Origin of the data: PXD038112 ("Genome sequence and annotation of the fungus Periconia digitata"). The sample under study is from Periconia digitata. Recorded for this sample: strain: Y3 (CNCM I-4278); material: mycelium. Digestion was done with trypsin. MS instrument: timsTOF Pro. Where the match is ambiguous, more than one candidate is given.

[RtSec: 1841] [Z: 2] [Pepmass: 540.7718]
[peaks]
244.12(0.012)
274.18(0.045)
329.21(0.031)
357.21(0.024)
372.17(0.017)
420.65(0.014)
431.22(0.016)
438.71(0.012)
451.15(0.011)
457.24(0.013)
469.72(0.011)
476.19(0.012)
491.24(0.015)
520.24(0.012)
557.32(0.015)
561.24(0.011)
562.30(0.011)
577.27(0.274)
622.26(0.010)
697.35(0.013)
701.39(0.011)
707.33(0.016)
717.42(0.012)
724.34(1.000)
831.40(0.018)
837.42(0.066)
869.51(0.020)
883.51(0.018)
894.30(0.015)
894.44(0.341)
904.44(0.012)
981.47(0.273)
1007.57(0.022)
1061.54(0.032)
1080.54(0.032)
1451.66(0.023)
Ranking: {"VSGIFGMDVR": "99%"}
Precursor error: -13.2 ppm
Intensity explained: 85%
Bonds covered: 6 of 9
From protein: Uncharacterized protein (PDIGIT_LOCUS2559, A0A9W4U5B1)
Protein positions: 189-198
Measured neutral mass: 1079.529 Da
Cleavage: one end was not made by the enzyme
Order not shown by the fragments: M7-R10
Matched peaks: 244.12 [b3+], 329.21 [a4+], 357.21 [b4+], 438.71 [y8-H2O++], 491.24 [y9++], 520.24 [y4+], 577.27 [y5+], 707.33 [y6-NH3+], 724.34 [y6+], 837.42 [y7+], 894.44 [y8+], 981.47 [y9+], 1080.54 [p+]